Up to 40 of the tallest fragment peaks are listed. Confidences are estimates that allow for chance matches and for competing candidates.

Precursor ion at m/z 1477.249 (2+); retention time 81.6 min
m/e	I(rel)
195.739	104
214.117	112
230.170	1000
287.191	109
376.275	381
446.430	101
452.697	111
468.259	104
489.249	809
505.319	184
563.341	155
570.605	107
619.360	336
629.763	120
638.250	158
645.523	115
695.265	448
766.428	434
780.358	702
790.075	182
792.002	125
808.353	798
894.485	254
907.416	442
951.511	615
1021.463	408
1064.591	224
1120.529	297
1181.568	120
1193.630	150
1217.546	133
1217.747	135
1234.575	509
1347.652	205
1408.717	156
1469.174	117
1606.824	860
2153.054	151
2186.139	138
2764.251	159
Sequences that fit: {"(+229.16)-GSDC(+45.99)GIVNVNIPTSGAEIGGAFGGEK(+229.16)": "99%"}
PTMs: a TMT 6/10/11-plex tag on the N-terminus, methylthio (MMTS) blocking on C4 and a TMT 6/10/11-plex tag on K26
Elemental formula: C120[13C]8H207N31[15N]2O42S2
From protein: aldehyde dehydrogenase (NAD(+)) (ALDH7A1, A0A5F9DE25)
Protein positions: 621-646
Taxon: Oryctolagus cuniculus
Observed mass: 2952.483 Da
Residues whose order the peaks leave open: S2-D3, P12-T13, S14-A16, G20-A21
What each peak is: 214.117 -> int VN | 230.170 -> cleaved tag | 287.191 -> b1 | 376.275 -> y1 | 489.249 -> b3 | 505.319 -> y2 | 619.360 -> y4 | 638.250 -> b4 | 695.265 -> b5 | 766.428 -> y5 | 780.358 -> a6 | 808.353 -> b6 | 894.485 -> y7 | 907.416 -> b7 | 951.511 -> y8 | 1021.463 -> b8 | 1064.591 -> y9 | 1120.529 -> b9 | 1193.630 -> y10 | 1217.546 -> b10-NH3 | 1234.575 -> b10 | 1347.652 -> b11 | 1408.717 -> y13 | 1606.824 -> y15

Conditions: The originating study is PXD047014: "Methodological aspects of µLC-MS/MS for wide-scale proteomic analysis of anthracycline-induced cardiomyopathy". The sample analysed here came from Oryctolagus cuniculus. The sample: strain: New Zealand White; material: left ventricular myocardium; tmt channels: daunorubicin-treated and saline control, 3 animals each. The protein sample was treated with trypsin for digestion. Spectra were acquired by HCD fragmentation; the instrument was Q Exactive.